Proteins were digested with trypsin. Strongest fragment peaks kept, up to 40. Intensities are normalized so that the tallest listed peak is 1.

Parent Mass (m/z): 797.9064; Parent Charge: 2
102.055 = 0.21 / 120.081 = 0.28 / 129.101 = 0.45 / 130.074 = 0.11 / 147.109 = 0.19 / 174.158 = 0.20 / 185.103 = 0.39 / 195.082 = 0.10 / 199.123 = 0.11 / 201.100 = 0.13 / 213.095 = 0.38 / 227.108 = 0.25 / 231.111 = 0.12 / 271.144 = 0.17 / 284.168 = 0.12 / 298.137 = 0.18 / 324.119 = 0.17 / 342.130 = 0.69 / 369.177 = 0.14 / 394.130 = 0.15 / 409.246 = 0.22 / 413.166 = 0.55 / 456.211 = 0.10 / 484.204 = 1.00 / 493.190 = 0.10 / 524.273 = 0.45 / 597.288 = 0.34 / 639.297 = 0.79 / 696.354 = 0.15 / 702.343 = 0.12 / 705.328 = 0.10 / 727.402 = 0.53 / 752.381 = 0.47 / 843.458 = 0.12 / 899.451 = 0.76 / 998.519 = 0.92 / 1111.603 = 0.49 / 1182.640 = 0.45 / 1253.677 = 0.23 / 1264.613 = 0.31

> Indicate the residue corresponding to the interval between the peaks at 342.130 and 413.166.
Gap: 71.036 | Match: alanine (A) | Residue mass: 71.037

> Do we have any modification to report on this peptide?
Yes; deamidation on N10.

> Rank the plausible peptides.
DPEAAIVFIN[Deamidated]DYVK
Assignment confidence: 99%

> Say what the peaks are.
409.246: y3+ | 524.273: y4+ | 639.297: y5+ | 752.381: y6+ | 899.451: y7+ | 998.519: y8+ | 1111.603: y9+ | 1182.640: y10+ | 1253.677: y11+ | 342.130: b3+ | 413.166: b4+ | 484.204: b5+ | 597.288: b6+ | 696.354: b7+ | 129.101: y1-H2O+ | 324.119: b3-H2O+ | 456.211: a5+ | 369.177: int(PEAA) | 493.190: int(N[Deamidated]DYV) | 102.055: imm. E | 120.081: imm. F

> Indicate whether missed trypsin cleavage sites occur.
No missed cleavages.

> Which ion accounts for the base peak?
The peak at m/z 484.204 comes from b5+, that is, the first 5 residues (DPEAA), charge 1+.